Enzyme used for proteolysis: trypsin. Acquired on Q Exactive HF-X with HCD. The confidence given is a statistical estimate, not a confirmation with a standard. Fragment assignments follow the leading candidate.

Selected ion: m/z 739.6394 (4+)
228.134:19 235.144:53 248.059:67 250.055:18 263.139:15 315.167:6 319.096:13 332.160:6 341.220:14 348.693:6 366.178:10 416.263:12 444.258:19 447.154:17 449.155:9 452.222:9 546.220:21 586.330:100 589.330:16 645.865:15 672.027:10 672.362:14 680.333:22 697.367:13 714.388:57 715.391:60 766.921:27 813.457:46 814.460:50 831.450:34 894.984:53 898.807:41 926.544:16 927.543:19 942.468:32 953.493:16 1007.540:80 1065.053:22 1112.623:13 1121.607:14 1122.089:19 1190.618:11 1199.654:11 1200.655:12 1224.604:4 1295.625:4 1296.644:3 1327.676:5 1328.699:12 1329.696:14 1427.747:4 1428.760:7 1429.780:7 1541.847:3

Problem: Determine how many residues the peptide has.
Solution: Peptide length = 25 residues.

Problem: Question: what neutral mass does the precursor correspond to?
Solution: Multiplying (m/z − 1.00728) by 4 gives a neutral mass of 2954.528 Da.

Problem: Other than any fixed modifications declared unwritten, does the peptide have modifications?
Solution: None to report.

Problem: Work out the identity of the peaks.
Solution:
- y3+, 416.26
- y9++, 589.33
- y10++, 645.87
- y12++, 766.92
- y15++, 894.98
- y17++, 1007.54
- y17+++, 672.03
- y18++, 1065.05
- y19++, 1121.61
- y24++, 1428.76
- b2+, 263.14
- b8+, 942.47
- b11+, 1224.60
- b12+, 1295.63
- b3-H2O+, 332.16
- a2+, 235.14
- internal-SVQ, 315.17
- internal-HLD, 366.18
- internal-SVQH, 452.22
- y17+++ 13C, 672.36

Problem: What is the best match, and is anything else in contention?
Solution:
#1 VYSVQHLDPQGAQELLEFTIRDLQR [99%]

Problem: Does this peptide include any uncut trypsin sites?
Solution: The count is 1, after R21.

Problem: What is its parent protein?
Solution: Integrator complex subunit 4 (Ints4, Q8CIM8), residues 622 to 646.

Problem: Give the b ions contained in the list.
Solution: b2, b8, b11 and b12.

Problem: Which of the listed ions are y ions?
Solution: y3, y9, y10, y12, y15, y17, y18, y19 and y24.